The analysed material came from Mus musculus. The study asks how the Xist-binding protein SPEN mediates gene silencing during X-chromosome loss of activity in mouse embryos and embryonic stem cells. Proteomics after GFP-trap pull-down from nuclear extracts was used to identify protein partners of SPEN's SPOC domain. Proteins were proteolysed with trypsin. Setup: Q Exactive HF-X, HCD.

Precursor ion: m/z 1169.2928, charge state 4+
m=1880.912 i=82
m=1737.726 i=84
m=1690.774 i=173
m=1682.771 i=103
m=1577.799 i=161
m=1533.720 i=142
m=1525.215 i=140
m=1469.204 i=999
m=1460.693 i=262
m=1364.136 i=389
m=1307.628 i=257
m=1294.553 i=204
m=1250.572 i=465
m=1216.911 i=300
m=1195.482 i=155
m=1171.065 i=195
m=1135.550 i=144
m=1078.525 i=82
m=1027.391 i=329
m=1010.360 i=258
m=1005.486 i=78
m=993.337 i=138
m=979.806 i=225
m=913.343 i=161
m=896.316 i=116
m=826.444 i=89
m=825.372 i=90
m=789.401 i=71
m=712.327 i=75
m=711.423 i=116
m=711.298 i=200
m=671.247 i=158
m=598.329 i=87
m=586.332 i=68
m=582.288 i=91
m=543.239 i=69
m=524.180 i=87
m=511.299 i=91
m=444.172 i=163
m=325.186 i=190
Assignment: YDMNFNQNPAVGEQEPINLTENFQSTDYKESLMDLSHLNK [90%]
Modified residues: none; Mass error: +2.0 ppm; Matched intensity: 78%; Backbone bonds with an ion: 18 of 39; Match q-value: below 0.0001; Taxon: Mus musculus; Stretches of unproven order: Y1-N4, N6-Q7, P9-A10, G12-Q14, P16-I17, N18-L19, T20-E21, F23-Q24, S25-D27, Y28-M33, H37-K40
Identified fragments: 1469.20 y25(2+) | 1250.57 y21(2+) | 1364.14 y23(2+) | 1027.39 b8 | 1460.69 y25-NH3(2+) | 1010.36 b8-NH3 | 979.81 y25(3+) | 1294.55 b11 | 325.19 internal PIN | 1690.77 y29(2+) | 444.17 internal GEQE | 1577.80 y13 | 913.34 b7 | 671.25 b5 | 1195.48 b10 | 1135.55 y19(2+) | 1533.72 y26(2+) | 1525.22 y26-NH3(2+) | 711.42 y6 | 896.32 b7-NH3 | 582.29 internal PAVGEQ | 511.30 y4 | 826.44 y7 | 598.33 y5 | 524.18 b4 | 1737.73 b15 | 1880.91 y16 | 1078.53 y18(2+) | 789.40 y13(2+)